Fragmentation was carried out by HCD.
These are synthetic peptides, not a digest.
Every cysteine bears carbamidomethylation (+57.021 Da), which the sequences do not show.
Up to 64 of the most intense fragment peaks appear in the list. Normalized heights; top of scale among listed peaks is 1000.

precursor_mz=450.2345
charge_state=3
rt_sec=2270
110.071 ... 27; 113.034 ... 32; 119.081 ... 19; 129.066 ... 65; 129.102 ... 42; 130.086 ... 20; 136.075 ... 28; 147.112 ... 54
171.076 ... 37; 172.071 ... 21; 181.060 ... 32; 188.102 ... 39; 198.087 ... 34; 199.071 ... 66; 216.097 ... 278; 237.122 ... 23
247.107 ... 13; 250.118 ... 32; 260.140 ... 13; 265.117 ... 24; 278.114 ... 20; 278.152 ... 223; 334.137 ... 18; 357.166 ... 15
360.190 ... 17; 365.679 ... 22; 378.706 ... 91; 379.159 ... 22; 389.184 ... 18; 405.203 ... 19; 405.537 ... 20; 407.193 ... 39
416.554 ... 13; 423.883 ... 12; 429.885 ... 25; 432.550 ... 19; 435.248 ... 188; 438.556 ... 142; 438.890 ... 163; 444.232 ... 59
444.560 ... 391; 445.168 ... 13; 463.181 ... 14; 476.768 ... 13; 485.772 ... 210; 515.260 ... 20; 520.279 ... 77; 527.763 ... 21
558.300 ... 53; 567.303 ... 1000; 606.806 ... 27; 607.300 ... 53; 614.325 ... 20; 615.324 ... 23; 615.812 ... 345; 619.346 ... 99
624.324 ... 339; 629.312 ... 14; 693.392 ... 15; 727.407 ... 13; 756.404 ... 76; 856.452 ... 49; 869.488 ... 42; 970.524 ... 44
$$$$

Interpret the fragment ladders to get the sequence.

Neutral mass 1347.682 Da (precursor m/z 450.2345, 3+).

y ions: C-terminus first, starting mass water plus a proton (19.018):
y1 147.112: +128.094 = K
y2 278.152: +131.040 = M
y3 407.193: +129.041 = E
y4 520.279: +113.086 = L/I
y5 619.346: +99.067 = V
y6 756.404: +137.058 = H
y7 869.488: +113.084 = L/I
From the final y ion to the full peptide (MH+): 479.20 = a gap (residues unknown)

b ions: N-terminus first, starting mass one proton (1.007):
b2 216.097: +215.090 = tentatively N + T, or Q + S, order unknown
b3 379.159: +163.062 = Y

Given the precursor mass, the b ion at 379.159 and the y ion at 869.488 break bonds that are 101.05 apart: T

The steps fix <215.090>YTLHVLEMK, where a mass stands for residues that they leave open. Each L may be isoleucine.

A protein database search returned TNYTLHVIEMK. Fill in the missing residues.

TN weighs 215.091, for the gap of 215.090.
Total: 1347.686 Da calculated, 1347.682 Da from the precursor.

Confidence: 0.99
Assigned peaks: 110.071 Imm-H, 129.102 y1-H2O, 130.086 y1-NH3, 136.075 Imm-Y, 147.112 y1, 188.102 a2, 198.087 b2-H2O, 199.071 b2-NH3, 216.097 b2, 237.122 internal-YT-CO, 247.107 internal-YT-H2O, 250.118 internal-NY-CO, 260.140 y2-H2O, 265.117 internal-YT, 278.114 internal-NY, 278.152 y2, 357.166 b6-NH3 2+, 365.679 b6 2+, 378.706 y6 2+, 379.159 b3, 389.184 y3-H2O, 407.193 y3, 416.554 y10 3+, 435.248 y7 2+, 444.232 precursor-H2O 3+, 444.560 precursor-NH3 3+, 463.181 b4-NH3, 476.768 y8-H2O 2+, 485.772 y8 2+, 515.260 internal-YTLH, 520.279 y4, 527.763 b9-NH3 2+, 558.300 y9-H2O 2+, 567.303 y9 2+, 615.324 y10-H2O 2+, 615.812 y10-NH3 2+, 619.346 y5, 624.324 y10 2+, 756.404 y6, 869.488 y7